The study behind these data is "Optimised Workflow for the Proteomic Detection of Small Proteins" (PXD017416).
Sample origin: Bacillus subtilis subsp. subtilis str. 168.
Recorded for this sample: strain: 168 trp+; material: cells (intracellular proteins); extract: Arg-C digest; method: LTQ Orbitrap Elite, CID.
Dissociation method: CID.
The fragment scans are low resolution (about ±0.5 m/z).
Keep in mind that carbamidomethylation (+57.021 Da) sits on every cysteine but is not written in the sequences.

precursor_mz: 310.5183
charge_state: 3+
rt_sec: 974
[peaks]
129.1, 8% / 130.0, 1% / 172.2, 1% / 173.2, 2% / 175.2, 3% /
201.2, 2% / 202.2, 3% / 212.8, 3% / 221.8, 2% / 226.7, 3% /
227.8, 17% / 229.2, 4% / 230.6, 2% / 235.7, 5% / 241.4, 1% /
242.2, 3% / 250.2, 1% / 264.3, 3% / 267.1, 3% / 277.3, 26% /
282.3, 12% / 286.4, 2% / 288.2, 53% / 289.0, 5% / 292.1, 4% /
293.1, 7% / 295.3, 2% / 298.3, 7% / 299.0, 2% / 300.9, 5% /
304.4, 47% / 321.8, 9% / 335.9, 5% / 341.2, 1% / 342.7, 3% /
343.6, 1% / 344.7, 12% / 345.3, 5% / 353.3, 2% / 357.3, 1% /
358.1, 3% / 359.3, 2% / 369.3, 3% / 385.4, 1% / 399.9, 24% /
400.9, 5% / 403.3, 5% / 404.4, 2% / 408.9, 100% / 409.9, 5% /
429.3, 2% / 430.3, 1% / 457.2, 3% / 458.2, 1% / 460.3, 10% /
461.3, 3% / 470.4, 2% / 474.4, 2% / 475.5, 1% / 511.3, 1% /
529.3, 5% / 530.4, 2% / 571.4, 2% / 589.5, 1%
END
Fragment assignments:
175.2  y1
288.2  y2
403.3  y3
460.3  y4
344.7  y6²⁺
408.9  y7²⁺
242.2  b2
470.4  b4
321.8  b6²⁺
399.9  y7-H2O²⁺
304.4  precursor-H2O³⁺
461.3  y4+i
Assignment: LKVEGDLR
Confidence: confident
Calculated mass: 928.5342 Da
Intensity explained: 59%
Cleavages seen: 6 of 7
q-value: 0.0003
Protein match: Small ribosomal subunit protein uS13 (rpsM, P20282)
Taxon: Bacillus subtilis
Neutral mass: 928.533 Da
Order taken from the database: V3-E4